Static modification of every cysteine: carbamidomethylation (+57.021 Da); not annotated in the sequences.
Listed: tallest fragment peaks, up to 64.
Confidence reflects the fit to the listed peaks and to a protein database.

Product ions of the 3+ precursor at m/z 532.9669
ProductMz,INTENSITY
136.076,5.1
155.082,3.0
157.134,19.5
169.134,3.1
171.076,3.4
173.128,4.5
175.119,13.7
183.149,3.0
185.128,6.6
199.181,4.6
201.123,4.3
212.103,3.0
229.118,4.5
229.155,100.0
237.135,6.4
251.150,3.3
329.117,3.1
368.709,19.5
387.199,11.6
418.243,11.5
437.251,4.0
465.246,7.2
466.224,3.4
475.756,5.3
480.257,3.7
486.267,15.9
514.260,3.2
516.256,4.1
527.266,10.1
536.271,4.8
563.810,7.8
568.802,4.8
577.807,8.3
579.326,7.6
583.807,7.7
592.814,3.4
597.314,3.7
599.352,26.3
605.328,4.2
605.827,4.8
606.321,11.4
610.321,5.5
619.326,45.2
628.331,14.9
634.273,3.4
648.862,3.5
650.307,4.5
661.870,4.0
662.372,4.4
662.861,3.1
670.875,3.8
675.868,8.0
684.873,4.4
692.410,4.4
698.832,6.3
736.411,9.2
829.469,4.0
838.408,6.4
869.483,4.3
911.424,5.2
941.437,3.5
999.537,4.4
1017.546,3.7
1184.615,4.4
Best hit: ALGTHVIHSTHTLPL
Assignment confidence: very high
Modified residues: none
Elemental formula: C72H117N21O20
Intensity explained: 46%
Cleavages seen: 9 of 14
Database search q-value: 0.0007
Source protein: Latent-transforming growth factor beta-binding protein 1 (LTBP1, Q14766)
Residues: 452-466
Neutral mass: 1595.879 Da
Specificity: one end was not made by the enzyme
Stretches of unproven order: A1-L2, G3-H5, S9-T10, P14-L15
Fragment ions: 157.134: a2, 185.128: b2, 229.155: y2, 237.135: internal HV, 251.150: internal IH, 437.251: internal VIHS, 480.257: b5, 568.802: b11-H2O(2+), 577.807: b11(2+), 579.326: b6, 619.326: b12-H2O(2+), 628.331: b12(2+), 675.868: b13-H2O(2+), 684.873: b13(2+), 692.410: b7, 829.469: b8, 999.537: b10-H2O, 1017.546: b10

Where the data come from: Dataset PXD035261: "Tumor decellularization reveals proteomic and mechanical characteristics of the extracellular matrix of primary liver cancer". The sample comes from Homo sapiens. Proteolysis was carried out with trypsin. Run on Orbitrap Fusion Lumos, fragmented with HCD.